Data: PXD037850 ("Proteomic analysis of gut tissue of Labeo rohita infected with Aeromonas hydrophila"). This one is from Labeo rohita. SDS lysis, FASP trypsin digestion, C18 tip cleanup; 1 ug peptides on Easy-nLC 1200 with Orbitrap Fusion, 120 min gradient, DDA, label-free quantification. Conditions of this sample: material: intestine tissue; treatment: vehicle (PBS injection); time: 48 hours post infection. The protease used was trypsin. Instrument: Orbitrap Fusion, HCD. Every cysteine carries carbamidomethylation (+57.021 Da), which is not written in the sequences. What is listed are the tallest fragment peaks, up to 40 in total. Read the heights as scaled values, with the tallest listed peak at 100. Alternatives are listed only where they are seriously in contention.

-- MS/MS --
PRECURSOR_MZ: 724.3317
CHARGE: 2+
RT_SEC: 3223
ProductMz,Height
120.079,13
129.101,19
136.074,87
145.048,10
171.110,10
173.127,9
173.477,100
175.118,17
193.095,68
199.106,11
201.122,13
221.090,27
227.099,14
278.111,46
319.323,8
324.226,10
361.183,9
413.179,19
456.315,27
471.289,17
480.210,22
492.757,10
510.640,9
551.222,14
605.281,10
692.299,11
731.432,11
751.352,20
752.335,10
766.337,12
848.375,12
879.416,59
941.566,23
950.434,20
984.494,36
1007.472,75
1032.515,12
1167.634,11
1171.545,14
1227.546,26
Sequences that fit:
1. GYGYGAGAGTLSMDK (prob. 0.90)
PTMs: none
Elemental formula: C62H94N16O22S
Theoretical neutral mass: 1446.6449 Da
Backbone bonds with an ion: 6 of 14
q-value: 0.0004
Neutral mass: 1446.649 Da
Order not shown by the fragments: G1-Y2, G5-A6, G7-A8, G9-L11, S12-K15
Ions assigned: y1-H2O 129.10, Imm-Y 136.07, internal LS-CO 173.13, a2 193.10, internal LS 201.12, b2 221.09, b3 278.11, y4 480.21, b6-H2O 551.22, y13-H2O^2+ 605.28, y7 751.35, y9 879.42, b11-H2O 950.43, y11 1007.47, y13 1227.55